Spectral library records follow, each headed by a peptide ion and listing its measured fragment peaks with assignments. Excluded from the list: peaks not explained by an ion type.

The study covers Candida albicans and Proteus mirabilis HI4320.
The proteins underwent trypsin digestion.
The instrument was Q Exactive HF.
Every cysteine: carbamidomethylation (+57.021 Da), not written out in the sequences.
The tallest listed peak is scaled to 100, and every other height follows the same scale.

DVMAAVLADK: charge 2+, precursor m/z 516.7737
```text
129.10;10.8% y1-H2O
130.09;5.7% y1-NH3
143.08;3.4% int AA
143.12;5.6% int AV-CO
147.11;11.7% y1
171.11;3.2% int AV
175.09;8.7% int MA-CO
185.16;2.8% int VL-CO
187.11;100.0% a2
203.08;10.2% int MA
213.16;4.8% int VL
215.10;26.6% b2
242.15;14.9% int AAV
262.14;18.4% y2
274.12;19.8% int MAA
284.20;5.9% int AVL
300.16;3.7% int LAD
333.18;22.8% y3
346.14;3.9% b3
355.23;8.9% int AAVL
373.19;6.4% int VMAA
446.26;18.2% y4
545.33;6.9% y5
616.37;11.3% y6
687.41;13.7% y7
818.44;6.0% y8
```
Estimated confidence: secure